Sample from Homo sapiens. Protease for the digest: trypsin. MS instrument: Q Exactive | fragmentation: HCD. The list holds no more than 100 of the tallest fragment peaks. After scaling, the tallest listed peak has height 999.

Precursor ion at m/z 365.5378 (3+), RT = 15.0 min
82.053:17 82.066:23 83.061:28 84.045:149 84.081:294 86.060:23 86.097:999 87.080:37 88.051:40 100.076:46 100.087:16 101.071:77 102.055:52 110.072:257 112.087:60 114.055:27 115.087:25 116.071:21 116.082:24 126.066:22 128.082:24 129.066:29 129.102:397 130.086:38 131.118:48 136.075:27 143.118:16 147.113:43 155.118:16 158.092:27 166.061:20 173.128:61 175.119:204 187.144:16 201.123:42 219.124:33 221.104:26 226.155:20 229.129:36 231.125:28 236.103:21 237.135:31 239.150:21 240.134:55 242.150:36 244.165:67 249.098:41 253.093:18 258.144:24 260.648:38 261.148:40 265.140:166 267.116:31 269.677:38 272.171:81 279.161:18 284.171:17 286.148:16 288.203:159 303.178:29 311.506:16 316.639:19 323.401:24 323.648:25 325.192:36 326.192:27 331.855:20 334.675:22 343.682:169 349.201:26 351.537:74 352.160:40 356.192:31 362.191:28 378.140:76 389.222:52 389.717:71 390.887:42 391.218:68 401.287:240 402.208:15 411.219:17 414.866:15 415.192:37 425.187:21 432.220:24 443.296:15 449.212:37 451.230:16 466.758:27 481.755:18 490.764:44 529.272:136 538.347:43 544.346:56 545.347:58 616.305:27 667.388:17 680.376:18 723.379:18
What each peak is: y1 at 175.119, y5^2 at 325.192, b3 at 389.222, b7^2 at 411.219, y1-NH3 at 158.092, b7-H2O^2 at 402.208, Imm-K-NH3 at 84.081, Imm-L/I at 86.097, Imm-R-NH3 at 112.087, Imm-Y at 136.075
Suggested sequence: KYPGFLDVR
Estimated confidence: 45%
Alternatives: anything else (prob. 55%)
Measured neutral mass: 1093.592 Da